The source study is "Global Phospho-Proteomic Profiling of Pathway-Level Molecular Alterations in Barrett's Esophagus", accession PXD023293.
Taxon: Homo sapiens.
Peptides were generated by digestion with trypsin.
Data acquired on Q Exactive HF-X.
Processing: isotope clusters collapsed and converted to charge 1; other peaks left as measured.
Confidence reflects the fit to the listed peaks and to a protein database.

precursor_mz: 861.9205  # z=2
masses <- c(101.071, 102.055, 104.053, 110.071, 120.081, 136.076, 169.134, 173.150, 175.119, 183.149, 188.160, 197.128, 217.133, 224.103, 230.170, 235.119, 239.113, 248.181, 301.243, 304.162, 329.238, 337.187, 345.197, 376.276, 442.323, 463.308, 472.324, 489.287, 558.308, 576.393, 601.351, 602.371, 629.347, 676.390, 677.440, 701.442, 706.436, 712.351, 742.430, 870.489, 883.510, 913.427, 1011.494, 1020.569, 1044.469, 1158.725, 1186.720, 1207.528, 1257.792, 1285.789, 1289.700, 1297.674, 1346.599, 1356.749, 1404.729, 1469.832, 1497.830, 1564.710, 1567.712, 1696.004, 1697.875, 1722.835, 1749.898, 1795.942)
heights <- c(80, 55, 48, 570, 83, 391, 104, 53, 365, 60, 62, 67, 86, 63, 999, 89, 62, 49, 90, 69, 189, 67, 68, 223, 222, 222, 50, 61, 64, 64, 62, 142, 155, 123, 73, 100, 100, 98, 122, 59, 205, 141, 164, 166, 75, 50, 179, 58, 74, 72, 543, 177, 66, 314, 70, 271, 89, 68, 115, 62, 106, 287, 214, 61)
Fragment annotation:
* 230.17 = tag ion
* 136.08 = Y immonium
* 175.12 = y1+
* 1722.84 = prec+
* 1011.49 = y8+
* 913.43 = b6+
* 712.35 = b4+
* 120.08 = F immonium
* 1044.47 = b7+
* 304.16 = y2+
* 1346.60 = y11+
* 1207.53 = b8+
* 102.06 = E immonium
* 104.05 = M immonium
What it could be: {"[TMT6plex]-FGYDSNMYVLER": "very high"}
Elemental formula: C75[13C]4H116N17[15N]O23S; Monoisotopic mass: 1721.8286 Da; Matched intensity: 31%; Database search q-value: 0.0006; Protein match: Centrosomal protein of 170 kDa protein B (CEP170B, Q9Y4F5); Residues: 89-100; Organism: Homo sapiens; Order not fixed by the main ion series: G2-D4, S5-N6, V9-L10